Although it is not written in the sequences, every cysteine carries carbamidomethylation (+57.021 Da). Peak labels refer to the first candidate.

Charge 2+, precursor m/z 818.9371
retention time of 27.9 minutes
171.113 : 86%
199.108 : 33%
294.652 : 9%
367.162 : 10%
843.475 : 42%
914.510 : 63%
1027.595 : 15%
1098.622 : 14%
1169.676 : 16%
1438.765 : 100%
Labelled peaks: 843.475 (y8) | 914.510 (y9 +A) | 1027.595 (y10 +I) | 1098.622 (y11 +A) | 1169.676 (y12 +A) | 1438.765 (y15 +PGD) | 199.108 (b2 +TP) | 171.113 (a2) | 367.162 (int PPGD)
First choice: TPPGDAAIAPLSGGEKR, 90%
Theoretical neutral mass: 1635.8580 Da; Precursor mass error: +1.0 ppm; Bonds covered: 6 of 16; Order not shown by the fragments: T1-P2, P3-D5, P10-R17

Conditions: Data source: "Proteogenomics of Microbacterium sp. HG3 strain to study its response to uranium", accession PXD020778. Sample source (organism): Microbacterium sp. The peptides result from digestion with trypsin. These spectra were measured on Q Exactive HF.